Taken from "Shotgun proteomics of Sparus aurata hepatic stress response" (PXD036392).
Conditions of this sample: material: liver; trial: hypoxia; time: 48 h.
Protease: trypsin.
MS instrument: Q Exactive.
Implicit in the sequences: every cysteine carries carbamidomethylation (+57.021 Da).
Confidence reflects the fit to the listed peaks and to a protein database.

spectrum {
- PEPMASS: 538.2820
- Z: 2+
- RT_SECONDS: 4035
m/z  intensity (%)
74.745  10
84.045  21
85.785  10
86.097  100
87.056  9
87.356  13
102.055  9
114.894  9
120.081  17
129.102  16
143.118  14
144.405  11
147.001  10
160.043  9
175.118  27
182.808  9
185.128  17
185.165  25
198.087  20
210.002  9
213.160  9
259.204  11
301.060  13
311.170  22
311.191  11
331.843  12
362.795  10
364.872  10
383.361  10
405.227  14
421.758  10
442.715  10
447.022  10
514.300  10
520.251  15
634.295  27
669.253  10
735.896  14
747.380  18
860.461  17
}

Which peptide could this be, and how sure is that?
QSLINDMVR
Estimated confidence: very strong, 99%
Competing matches: none

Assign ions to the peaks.
y1 +R: 175.118
y3 +MV: 405.227
y4 +D: 520.251
y5 +N: 634.295
y6 +I: 747.380
y7 +L: 860.461
b2-H2O: 198.087
b3-H2O: 311.170
imm. Q-NH3: 84.045
imm. L/I: 86.097
imm. N: 87.056